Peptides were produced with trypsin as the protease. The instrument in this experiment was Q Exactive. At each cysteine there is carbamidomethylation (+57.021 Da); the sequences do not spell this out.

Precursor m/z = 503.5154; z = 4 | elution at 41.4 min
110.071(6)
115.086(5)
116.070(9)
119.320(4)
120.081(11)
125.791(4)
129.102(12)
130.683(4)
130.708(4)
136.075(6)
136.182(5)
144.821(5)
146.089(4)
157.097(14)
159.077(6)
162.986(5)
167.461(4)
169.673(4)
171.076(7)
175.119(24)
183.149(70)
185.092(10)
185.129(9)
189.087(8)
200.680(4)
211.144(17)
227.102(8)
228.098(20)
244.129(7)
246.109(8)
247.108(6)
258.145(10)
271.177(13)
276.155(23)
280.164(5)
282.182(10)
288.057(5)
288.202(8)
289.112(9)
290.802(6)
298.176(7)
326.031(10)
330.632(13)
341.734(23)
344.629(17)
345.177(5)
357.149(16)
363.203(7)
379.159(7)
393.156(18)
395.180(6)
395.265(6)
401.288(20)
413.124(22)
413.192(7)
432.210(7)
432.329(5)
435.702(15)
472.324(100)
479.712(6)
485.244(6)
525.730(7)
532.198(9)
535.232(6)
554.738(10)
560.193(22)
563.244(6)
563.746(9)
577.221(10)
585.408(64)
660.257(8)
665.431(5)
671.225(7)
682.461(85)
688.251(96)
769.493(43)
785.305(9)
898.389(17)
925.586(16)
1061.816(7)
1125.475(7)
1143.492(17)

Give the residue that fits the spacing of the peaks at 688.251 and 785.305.
Between the peaks lies a gap of 97.054, matching proline (P), for which the residue mass is 97.053.

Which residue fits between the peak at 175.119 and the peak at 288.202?
The gap is 113.083, which matches leucine or isoleucine (L/I), residue mass 113.084.

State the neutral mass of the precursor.
A neutral mass of 2010.032 Da follows from (m/z − 1.00728) × 4.

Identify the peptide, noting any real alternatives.
- CDHFQPISTGVSPLALIR - 0.99

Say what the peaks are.
y1 = 175.119, y2 = 288.202, y3 = 401.288, y4 = 472.324, y5 = 585.408, y6 = 682.461, y6++ = 341.734, y7 = 769.493, y9 = 925.586, b3 = 413.124, b4 = 560.193, b5 = 688.251, b5++ = 344.629, b6 = 785.305, b6++ = 393.156, b7 = 898.389, b10 = 1143.492, y2-NH3 = 271.177, y6-NH3 = 665.431, b5-NH3 = 671.225, b10-H2O = 1125.475, b10-H2O++ = 563.244, a4 = 532.198, a5 = 660.257, int GV-CO = 129.102, int GV = 157.097, int TG = 159.077, int ST-H2O = 171.076, int PI-CO = 183.149, int SP = 185.092, int LA = 185.129, int ST = 189.087, int PI = 211.144, int STG-H2O = 228.098, int GVS = 244.129, int STG = 246.109, int TGV = 258.145, int PIS-H2O = 280.164, int PLA = 282.182, int PIS = 298.176, int STGV = 345.177, int PLAL = 395.265, int HFQ = 413.192, immonium H = 110.071, immonium F = 120.081